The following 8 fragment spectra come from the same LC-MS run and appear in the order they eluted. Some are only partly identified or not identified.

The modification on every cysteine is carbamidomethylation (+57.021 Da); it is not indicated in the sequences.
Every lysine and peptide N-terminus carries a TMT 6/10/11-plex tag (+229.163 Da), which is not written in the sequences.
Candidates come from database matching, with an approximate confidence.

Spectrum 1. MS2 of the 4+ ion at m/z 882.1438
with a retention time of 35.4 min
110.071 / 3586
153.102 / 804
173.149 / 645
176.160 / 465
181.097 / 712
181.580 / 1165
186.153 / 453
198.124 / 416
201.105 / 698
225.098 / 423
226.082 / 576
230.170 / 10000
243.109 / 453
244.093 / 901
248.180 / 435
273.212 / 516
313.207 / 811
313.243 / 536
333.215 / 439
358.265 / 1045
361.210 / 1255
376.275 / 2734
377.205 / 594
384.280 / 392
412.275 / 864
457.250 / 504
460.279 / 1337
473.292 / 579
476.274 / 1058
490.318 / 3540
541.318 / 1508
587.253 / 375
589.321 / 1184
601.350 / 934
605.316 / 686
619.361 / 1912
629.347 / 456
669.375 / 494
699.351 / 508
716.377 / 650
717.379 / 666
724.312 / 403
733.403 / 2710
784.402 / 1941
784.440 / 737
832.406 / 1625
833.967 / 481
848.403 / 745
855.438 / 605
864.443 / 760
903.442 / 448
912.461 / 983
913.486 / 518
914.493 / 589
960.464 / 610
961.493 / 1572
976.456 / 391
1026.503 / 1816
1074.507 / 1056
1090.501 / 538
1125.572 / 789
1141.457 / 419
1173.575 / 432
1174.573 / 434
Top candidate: MVEQDAGNVHS[Phospho]NNRDQNSNEPM[Oxidation]NENK [45%]; alternatively MVEQDAGNVHSNNRDQNS[Phospho]NEPM[Oxidation]NENK [30%]; alternatively MVEQDAGNVH[Oxidation]SNNRDQNS[Phospho]NEPMNENK [20%]
Fragment annotation under the best match: immonium H 110.07; whole tag 230.17; AGN internal 243.11; DAG internal 244.09; a1 333.22; y1-H2O 358.27; b1 361.21; y1 376.28; b2 460.28; y2-NH3 473.29; y2 490.32; b3 589.32; y3-H2O 601.35; y3 619.36; y4-NH3 716.38; b4 717.38; y4 733.40; b5 832.41; b6 903.44; b7 960.46; b8 1074.51; b9 1173.58; b9 isotope 1174.57

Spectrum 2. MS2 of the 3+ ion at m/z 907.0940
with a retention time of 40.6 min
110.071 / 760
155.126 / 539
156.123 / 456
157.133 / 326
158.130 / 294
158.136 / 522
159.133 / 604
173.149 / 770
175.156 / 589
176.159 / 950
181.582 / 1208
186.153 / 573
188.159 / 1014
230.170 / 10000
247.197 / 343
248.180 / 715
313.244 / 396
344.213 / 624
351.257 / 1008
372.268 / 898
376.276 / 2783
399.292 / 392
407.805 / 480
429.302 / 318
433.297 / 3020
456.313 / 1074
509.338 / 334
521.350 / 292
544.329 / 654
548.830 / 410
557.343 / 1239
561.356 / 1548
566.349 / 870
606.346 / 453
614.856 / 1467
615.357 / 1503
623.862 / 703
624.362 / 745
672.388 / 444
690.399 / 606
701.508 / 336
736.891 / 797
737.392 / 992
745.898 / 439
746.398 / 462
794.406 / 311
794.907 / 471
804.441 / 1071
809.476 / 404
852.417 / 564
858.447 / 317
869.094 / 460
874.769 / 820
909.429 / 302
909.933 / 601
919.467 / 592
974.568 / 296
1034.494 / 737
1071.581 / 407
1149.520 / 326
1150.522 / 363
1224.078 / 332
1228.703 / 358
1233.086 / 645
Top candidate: KRVS[Phospho]SDDEDDDDNEQGK [90%]; alternatively KRVSS[Phospho]DDEDDDDNEQGK [5%]
Matched intensity: 59%
Backbone bonds with an ion: 9 of 16
Residues whose order the peaks leave open: K1-R2, V3-D9
Fragment annotation under the best match: whole tag 230.17; b2++ 372.27; y1 376.28; y2 433.30; b4-H3PO4++ 456.31; y3-NH3 544.33; b6-H3PO4++ 557.34; y3 561.36; b7-H3PO4++ 614.86; b7-H3PO4++ isotope 615.36; y4-H2O 672.39; y4 690.40; b9-H3PO4++ 736.89; b9-H3PO4++ isotope 737.39; b10-H3PO4++ 794.41; b10-H3PO4++ isotope 794.91; y5 804.44; b12-H3PO4++ 909.43; b12-H3PO4++ isotope 909.93; y6 919.47; y7 1034.49; y8 1149.52; y8 isotope 1150.52; b7-H3PO4 1228.70

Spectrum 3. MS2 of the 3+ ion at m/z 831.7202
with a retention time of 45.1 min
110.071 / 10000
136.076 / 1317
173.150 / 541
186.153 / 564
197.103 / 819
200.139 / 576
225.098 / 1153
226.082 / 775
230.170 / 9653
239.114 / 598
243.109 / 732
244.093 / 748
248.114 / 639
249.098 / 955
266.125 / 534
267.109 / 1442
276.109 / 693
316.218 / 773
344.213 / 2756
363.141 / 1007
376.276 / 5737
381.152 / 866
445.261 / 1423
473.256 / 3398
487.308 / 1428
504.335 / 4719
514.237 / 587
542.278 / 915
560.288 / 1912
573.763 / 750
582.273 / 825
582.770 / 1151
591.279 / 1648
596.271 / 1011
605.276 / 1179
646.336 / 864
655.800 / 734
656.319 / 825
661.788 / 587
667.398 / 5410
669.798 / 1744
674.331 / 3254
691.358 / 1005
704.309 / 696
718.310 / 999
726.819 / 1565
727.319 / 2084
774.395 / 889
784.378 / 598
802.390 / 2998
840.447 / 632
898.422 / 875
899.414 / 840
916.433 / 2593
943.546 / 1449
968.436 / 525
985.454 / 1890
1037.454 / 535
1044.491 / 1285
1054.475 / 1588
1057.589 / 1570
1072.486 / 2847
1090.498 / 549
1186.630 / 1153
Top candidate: NESNQNS[Phospho]SHENIYYQK [70%]; alternatively NESNQNSS[Phospho]HENIYYQK [30%]
Fragment annotation under the best match: immonium H 110.07; immonium Y 136.08; SH-CO internal 197.10; SH internal 225.10; EN-H2O internal 226.08; whole tag 230.17; HE-CO internal 239.11; NQ internal 243.11; EN internal 244.09; HE-H2O internal 249.10; HE internal 267.11; a1 316.22; b1 344.21; HEN-H2O internal 363.14; y1 376.28; HEN internal 381.15; a2 445.26; b2 473.26; y2-NH3 487.31; y2 504.34; b3-H2O 542.28; b3 560.29; b9-H3PO4++ 605.28; a4 646.34; b4-H2O 656.32; y3 667.40; b10-H3PO4++ 669.80; b4 674.33; b11-H3PO4++ 726.82; b11-H3PO4++ isotope 727.32; a5 774.40; b5-H2O 784.38; b5 802.39; b6-H2O 898.42; b6-NH3 899.41; b6 916.43; y5 943.55; b7-H3PO4 985.45; y6 1057.59; b8-H3PO4 1072.49; y7 1186.63

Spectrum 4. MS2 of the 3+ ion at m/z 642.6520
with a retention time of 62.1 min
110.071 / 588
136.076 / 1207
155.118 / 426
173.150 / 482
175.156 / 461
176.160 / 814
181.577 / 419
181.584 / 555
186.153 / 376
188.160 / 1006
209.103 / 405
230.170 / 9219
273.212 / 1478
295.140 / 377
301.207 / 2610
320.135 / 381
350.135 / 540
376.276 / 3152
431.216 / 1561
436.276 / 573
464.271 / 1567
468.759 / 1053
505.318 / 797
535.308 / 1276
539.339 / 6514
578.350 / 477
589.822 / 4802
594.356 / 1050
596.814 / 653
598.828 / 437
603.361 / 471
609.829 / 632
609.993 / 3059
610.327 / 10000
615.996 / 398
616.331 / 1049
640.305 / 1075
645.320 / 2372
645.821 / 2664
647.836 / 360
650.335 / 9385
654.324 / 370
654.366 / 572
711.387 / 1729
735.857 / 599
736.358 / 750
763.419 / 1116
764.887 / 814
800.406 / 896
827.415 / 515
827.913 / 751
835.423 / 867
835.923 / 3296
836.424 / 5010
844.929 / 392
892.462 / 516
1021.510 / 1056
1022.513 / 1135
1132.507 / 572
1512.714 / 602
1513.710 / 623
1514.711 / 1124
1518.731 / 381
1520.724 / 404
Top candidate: AYADIES[Phospho]RGDYK [99%]
Matched intensity: 55%
Backbone bonds with an ion: 10 of 11
Residues whose order the peaks leave open: S7-R8
Fragment annotation: immonium Y 136.08; whole tag 230.17; a1 273.21; b1 301.21; YAD internal 350.14; y1 376.28; a2 436.28; b2 464.27; y6-H3PO4++ 468.76; b3 535.31; y2 539.34; y8-H3PO4++ 589.82; precursor-H3PO4+++ 609.99; b10-H3PO4++ 645.32; b10-H3PO4++ isotope 645.82; b4 650.34; y3 654.37; y4 711.39; b5 763.42; b6 892.46

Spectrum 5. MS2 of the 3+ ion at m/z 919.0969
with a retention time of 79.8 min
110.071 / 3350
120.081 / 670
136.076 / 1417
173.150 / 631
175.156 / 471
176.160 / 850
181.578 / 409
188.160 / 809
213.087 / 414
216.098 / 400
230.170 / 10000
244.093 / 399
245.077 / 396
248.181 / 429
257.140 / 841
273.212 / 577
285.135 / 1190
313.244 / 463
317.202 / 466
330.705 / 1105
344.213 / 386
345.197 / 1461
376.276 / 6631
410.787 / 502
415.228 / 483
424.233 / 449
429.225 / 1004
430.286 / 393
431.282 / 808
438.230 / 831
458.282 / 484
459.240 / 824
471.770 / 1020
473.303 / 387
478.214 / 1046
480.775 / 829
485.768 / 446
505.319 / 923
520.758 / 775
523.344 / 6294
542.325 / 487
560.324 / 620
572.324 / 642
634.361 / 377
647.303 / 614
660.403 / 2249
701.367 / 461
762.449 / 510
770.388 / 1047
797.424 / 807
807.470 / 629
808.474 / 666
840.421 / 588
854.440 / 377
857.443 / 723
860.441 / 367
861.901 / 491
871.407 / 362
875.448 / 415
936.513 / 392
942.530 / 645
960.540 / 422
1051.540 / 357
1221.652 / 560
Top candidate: SRS[Phospho]SNNIYTNEEDEFHFK [75%]; alternatively SRSS[Phospho]NNIYTNEEDEFHFK [25%]
Fragment annotation under the best match: immonium H 110.07; immonium F 120.08; immonium Y 136.08; TN internal 216.10; whole tag 230.17; NE internal 244.09; ED internal 245.08; FH-CO internal 257.14; FH internal 285.14; b1 317.20; y3++ 330.71; y1 376.28; b6-H3PO4++ 429.23; b2 473.30; b6++ 478.21; b7-H3PO4++ 485.77; y2 523.34; b3-H3PO4 542.33; y3 660.40; y4 807.47; b6-H3PO4 857.44; y5 936.51; y6 1051.54

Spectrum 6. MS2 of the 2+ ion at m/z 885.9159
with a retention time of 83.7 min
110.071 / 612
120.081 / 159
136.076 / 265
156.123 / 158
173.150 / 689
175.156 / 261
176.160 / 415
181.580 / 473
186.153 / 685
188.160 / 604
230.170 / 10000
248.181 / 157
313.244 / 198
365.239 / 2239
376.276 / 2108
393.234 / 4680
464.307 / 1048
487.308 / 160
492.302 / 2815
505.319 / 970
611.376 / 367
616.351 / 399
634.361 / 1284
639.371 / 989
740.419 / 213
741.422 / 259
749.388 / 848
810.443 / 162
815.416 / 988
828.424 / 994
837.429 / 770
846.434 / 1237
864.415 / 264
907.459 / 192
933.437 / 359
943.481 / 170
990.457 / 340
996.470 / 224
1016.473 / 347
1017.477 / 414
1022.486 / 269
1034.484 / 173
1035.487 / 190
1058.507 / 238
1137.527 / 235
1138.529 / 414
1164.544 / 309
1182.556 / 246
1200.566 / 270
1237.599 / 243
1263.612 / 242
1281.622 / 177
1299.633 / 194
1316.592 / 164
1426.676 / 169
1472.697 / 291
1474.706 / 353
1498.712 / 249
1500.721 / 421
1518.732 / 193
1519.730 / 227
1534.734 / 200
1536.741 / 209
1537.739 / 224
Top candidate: YVFTS[Phospho]DDEEK [98%]
Matched intensity: 65%
Backbone bonds with an ion: 9 of 9
Residues whose order the peaks leave open: none
Fragment annotation: immonium F 120.08; immonium Y 136.08; whole tag 230.17; a1 365.24; y1 376.28; b1 393.23; a2 464.31; y2-H2O 487.31; b2 492.30; y2 505.32; a3 611.38; y3-H2O 616.35; y3 634.36; b3 639.37; b4 740.42; y4 749.39; y5 864.42; y6-H3PO4 933.44; y7-H3PO4 1034.48; y7-H3PO4 isotope 1035.49

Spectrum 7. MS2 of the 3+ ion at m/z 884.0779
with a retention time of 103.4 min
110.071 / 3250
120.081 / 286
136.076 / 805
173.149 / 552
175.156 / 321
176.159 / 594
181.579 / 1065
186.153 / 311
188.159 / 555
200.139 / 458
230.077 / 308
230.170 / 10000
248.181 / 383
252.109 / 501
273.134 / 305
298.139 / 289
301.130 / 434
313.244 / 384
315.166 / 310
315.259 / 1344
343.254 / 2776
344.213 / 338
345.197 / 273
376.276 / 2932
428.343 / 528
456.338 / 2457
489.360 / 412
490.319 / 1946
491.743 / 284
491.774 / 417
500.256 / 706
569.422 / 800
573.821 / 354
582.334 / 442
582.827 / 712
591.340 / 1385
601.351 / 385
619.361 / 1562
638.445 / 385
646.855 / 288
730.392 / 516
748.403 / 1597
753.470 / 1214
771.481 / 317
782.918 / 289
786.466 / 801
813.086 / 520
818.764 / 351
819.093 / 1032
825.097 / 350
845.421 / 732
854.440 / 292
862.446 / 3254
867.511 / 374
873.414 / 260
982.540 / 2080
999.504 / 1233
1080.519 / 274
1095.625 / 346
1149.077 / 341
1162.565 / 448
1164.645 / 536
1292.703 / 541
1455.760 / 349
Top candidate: LILS[Phospho]DNDLS[Phospho]QYHNEENK [95%]
Matched intensity: 73%
Backbone bonds with an ion: 11 of 16
Residues whose order the peaks leave open: S4-D7, L8-Q10
Fragment annotation: immonium H 110.07; immonium Y 136.08; DN internal 230.08; whole tag 230.17; HN internal 252.11; YH-CO internal 273.13; YH internal 301.13; a1 315.26; b1 343.25; y1 376.28; a2 428.34; b2 456.34; y2 490.32; y6-NH3++ 491.74; y6++ 500.26; b3 569.42; y3-H2O 601.35; y3 619.36; b4-H3PO4 638.45; y4-H2O 730.39; y4 748.40; b5-H3PO4 753.47; y5-NH3 845.42; y5 862.45; b6-H3PO4 867.51; b7-H3PO4 982.54; y6 999.50; b7 1080.52; b8-H3PO4 1095.63; y7 1162.57

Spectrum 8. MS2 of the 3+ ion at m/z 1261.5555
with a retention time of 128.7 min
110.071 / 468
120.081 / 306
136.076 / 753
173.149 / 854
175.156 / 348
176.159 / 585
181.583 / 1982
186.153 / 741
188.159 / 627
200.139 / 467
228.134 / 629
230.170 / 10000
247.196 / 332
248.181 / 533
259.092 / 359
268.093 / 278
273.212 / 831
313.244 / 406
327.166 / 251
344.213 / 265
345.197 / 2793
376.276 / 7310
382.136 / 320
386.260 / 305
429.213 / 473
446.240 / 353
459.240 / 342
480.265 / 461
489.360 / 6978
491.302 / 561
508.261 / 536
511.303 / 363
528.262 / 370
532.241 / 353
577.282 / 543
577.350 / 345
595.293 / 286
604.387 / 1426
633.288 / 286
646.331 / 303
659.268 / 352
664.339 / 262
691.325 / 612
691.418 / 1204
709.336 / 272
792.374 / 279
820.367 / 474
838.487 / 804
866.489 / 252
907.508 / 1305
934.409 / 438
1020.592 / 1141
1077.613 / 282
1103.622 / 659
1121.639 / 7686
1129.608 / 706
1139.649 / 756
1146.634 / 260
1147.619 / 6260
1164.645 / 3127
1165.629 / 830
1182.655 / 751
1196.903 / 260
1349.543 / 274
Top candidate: DYS[Phospho]NENS[Phospho]SEEININIEENYDRFNIDK [20%]; alternatively DYS[Phospho]NENSS[Phospho]EEININIEENYDRFNIDK [20%]; alternatively DYSNENS[Phospho]S[Phospho]EEININIEENYDRFNIDK [15%]; alternatively DYS[Phospho]NENSSEEININIEENY[Phospho]DRFNIDK [15%]; alternatively something else [30%]
Fragment annotation under the best match: immonium F 120.08; immonium Y 136.08; whole tag 230.17; b1 345.20; y1 376.28; a2 480.27; y2 491.30; b2 508.26; y6++ 511.30; b3-H3PO4 577.28; y3 604.39; b4-H3PO4 691.33; b5-H3PO4 820.37; b6-H3PO4 934.41

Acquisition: Sample: Plasmodium falciparum 3D7. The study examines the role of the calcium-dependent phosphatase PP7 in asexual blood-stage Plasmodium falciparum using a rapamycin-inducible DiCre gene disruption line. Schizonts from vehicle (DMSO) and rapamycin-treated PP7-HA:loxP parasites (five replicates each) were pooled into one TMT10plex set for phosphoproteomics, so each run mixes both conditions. Experimental condition: strain: 3D7 DiCre PP7-HA:loxP; material: schizonts (saponin-lysed parasite pellet); medium: RPMI 1640 with Albumax II in human erythrocytes; extract: SMOAC phosphopeptide enrichment, basic reversed-phase fractionation; tmt channels: vehicle (DMSO) vs rapamycin-induced PP7 disruption, 5 each; fraction: fraction 4. Digestion of the proteins employed trypsin. For these measurements the instrument was Orbitrap Eclipse and fragmentation was done by HCD.